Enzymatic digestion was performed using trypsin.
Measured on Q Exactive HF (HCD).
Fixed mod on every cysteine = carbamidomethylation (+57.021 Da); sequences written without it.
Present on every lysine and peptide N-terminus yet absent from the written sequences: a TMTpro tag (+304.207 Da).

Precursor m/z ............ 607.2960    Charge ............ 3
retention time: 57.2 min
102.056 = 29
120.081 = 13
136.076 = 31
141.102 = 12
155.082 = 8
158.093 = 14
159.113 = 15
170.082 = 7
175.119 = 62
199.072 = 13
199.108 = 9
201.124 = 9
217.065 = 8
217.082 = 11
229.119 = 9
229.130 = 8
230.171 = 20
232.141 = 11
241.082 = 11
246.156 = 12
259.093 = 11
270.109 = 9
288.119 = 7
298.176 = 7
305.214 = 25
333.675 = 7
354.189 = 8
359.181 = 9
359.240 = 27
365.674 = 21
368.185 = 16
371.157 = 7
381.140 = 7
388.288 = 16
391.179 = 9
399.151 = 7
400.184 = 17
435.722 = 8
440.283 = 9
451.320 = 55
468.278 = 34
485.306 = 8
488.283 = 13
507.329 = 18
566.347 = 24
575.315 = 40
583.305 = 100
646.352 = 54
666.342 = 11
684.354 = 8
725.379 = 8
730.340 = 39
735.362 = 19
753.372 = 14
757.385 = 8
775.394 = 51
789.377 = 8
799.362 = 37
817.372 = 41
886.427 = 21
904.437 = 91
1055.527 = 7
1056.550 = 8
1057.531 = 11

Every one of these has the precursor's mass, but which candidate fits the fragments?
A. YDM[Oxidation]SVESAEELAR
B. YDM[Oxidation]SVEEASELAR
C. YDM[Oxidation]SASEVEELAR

Result: B, YDM[Oxidation]SVEEASELAR. Ion types: b and y; matched: 10 for A, 12 for B and 8 for C.

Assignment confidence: confident, 99%
Assignments:
y1	175.119
y2	246.156
y3	359.240
y4	488.283
y5	575.315
y6	646.352
y7	775.394
y8	904.437
b1	468.278
b2	583.305
b3	730.340
b4	817.372
y1-NH3	158.093
y2-NH3	229.130
y7-H2O	757.385
y8-H2O	886.427
b3-CH4SO	666.342
b4-CH4SO	753.372
b4-H2O	799.362
a1	440.283
a4	789.377
SE-H2O internal	199.072
VE-CO internal	201.124
SE internal	217.082
VE internal	229.119
EE-H2O internal	241.082
EE internal	259.093
EAS-H2O internal	270.109
EAS internal	288.119
imm. E	102.056
imm. Y	136.076
whole tag	305.214